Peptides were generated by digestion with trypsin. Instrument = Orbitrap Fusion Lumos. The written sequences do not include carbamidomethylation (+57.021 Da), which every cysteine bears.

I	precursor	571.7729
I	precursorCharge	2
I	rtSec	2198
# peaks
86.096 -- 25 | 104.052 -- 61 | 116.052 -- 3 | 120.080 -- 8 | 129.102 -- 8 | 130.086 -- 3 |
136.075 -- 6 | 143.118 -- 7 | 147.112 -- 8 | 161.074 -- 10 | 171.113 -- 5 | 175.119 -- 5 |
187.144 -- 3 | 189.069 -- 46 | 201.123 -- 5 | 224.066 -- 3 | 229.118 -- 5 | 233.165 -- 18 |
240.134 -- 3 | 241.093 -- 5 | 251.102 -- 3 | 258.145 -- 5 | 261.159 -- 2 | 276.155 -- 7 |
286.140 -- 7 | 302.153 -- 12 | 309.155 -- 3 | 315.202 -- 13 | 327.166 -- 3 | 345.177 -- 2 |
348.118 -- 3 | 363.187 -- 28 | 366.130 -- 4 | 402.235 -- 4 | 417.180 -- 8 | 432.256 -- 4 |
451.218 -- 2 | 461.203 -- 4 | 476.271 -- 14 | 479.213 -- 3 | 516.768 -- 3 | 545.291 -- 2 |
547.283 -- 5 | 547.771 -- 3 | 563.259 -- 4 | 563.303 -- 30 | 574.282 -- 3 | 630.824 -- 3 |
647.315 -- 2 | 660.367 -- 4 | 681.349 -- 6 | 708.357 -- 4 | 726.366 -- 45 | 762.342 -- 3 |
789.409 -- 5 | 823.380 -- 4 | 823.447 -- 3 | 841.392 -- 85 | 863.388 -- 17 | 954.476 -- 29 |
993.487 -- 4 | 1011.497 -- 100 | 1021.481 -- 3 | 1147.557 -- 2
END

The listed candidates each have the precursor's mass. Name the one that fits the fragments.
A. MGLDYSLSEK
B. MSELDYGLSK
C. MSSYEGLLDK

A: MGLDYSLSEK.

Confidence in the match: 0.99
Peaks accounted for: 1011.497 is y9 | 841.392 is y7 | 104.052 is immonium M | 189.069 is b2 | 726.366 is y6 | 563.303 is y5 | 954.476 is y8 | 363.187 is y3 | 86.096 is immonium L/I | 476.271 is y4 | 302.153 is b3 | 161.074 is a2 | 147.112 is y1 | 129.102 is y1-H2O | 417.180 is b4 | 276.155 is y2 | 143.118 is GL-CO internal | 286.140 is GLD internal | 136.075 is immonium Y | 201.123 is SL internal | 229.118 is LD internal | 171.113 is GL internal | 258.145 is y2-H2O | 993.487 is y9-H2O | 563.259 is precursor-NH3++ | 823.380 is y7-H2O | 366.130 is DYS internal | 708.357 is y6-H2O | 762.342 is b7-H2O | 348.118 is DYS-H2O internal | 479.213 is LDYS internal | 130.086 is y1-NH3 | 251.102 is YS internal | 545.291 is y5-H2O | 345.177 is y3-H2O | 451.218 is YSLS internal